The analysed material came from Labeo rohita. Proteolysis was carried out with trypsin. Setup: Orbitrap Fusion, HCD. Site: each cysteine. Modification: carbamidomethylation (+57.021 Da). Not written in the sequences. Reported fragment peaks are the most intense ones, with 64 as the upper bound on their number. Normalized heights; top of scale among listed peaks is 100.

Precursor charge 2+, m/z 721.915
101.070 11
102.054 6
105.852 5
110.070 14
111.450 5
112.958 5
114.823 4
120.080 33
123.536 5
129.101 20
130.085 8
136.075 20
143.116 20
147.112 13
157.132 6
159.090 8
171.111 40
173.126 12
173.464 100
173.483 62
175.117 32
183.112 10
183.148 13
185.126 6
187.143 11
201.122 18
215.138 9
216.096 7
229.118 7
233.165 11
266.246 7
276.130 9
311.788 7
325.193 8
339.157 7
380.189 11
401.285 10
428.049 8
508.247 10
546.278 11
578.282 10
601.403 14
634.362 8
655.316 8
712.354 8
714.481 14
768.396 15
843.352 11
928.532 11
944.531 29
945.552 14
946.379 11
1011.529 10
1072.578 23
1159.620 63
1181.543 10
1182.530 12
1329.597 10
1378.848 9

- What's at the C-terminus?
  R (arginine).

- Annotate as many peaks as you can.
  y1 at 175.117, y3 at 401.285, y5 at 601.403, y6 at 714.481, y8 at 944.531, y10 at 1159.620, b2 at 171.111, a2 at 143.116, Imm-Q at 101.070

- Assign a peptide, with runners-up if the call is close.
  - VALSQDDLTVLLR | 0.99

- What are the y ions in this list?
  y1, y3, y5, y6, y8 and y10.

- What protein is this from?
  Vacuolar protein sorting-associated protein 13C (H4Q32_001602, A0ABQ8MLD4), residues 1616 to 1628.

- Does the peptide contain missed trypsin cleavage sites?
  Missed cleavages: none.

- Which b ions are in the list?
  b2.